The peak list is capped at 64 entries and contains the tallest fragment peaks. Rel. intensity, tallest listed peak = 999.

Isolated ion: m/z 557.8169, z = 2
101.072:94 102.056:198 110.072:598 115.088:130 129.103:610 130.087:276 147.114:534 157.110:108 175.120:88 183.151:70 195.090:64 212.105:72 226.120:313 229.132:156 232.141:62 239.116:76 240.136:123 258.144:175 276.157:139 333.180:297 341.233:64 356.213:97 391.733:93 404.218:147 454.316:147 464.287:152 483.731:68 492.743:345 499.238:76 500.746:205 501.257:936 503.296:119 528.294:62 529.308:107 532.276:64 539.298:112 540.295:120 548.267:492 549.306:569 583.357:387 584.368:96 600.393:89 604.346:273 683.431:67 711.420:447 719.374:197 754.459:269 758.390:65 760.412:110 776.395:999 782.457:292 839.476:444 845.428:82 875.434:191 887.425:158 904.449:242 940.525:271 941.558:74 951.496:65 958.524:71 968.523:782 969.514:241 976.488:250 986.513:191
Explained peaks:
y1 147.114
y2 276.157
y3 333.180
y4 404.218
y5 532.276
y9 958.524
b3 341.233
b4 454.316
b5 583.357
b6 711.420
b6^2 356.213
b7 782.457
b7^2 391.733
b8 839.476
b9 968.523
y1-18 129.103
y1-17 130.087
y2-18 258.144
y9-18 940.525
b9-17 951.496
a7 754.459
precursor-17^2 549.306
immonium Q 101.072
immonium E 102.056
Sequences that fit:
1. RIALEQAGEK (99%)
Molecular formula: C47H83N15O16
Calculated mass: 1113.6142 Da
Precursor error: +4.5 ppm
Explained intensity: 45%
Bonds covered: 8 of 9
Observed mass: 1113.619 Da
Termini: one end was not made by the enzyme
Residues whose order the peaks leave open: I2-A3

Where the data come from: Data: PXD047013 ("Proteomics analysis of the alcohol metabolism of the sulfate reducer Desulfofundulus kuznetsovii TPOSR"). Species sampled: Desulfofundulus sp. TPOSR. The sample: strain: TPOSR (DSM 110707); genome: GCF_011393055.1; material: cells; time: mid-exponential phase. Enzymatic digestion was performed using trypsin. Spectra from Orbitrap Exploris 480, fragmentation method HCD.